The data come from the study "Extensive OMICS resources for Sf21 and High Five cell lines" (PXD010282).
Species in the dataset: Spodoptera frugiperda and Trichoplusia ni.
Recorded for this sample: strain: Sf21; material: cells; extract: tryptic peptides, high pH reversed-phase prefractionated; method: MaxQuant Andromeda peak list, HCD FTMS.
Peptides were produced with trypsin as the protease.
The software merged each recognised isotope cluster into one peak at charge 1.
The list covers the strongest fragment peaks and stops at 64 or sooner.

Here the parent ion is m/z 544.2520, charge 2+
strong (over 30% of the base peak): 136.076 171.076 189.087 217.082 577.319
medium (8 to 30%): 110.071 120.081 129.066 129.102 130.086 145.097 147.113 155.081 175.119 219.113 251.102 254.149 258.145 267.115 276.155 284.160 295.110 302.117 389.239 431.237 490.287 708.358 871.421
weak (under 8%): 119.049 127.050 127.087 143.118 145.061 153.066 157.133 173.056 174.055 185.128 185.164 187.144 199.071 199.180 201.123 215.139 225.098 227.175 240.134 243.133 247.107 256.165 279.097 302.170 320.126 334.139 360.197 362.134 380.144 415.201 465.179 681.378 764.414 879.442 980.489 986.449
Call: TDYMSTLEK (0.99)
Chemical formula: C46H74N10O18S
Calculated mass: 1086.4903 Da
Precursor error: -0.8 ppm
Bond coverage: 8 of 8
Precursor neutral mass: 1086.489 Da
Peak identities:
| m/z | ion |
|---|---|
| 129.102 | y1-H2O |
| 130.086 | y1-NH3 |
| 136.076 | imm Y |
| 147.113 | y1 |
| 187.144 | internal TL-CO |
| 189.087 | a2 |
| 199.071 | b2-H2O |
| 215.139 | internal TL |
| 217.082 | b2 |
| 243.133 | internal LE |
| 251.102 | internal DY-CO |
| 258.145 | y2-H2O |
| 267.115 | internal YM-CO |
| 276.155 | y2 |
| 279.097 | internal DY |
| 284.160 | internal STL-H2O |
| 295.110 | internal YM |
| 302.117 | internal MST-H2O |
| 302.170 | internal STL |
| 320.126 | internal MST |
| 362.134 | b3-H2O |
| 380.144 | b3 |
| 389.239 | y3 |
| 490.287 | y4 |
| 577.319 | y5 |
| 708.358 | y6 |
| 871.421 | y7 |
| 986.449 | y8 |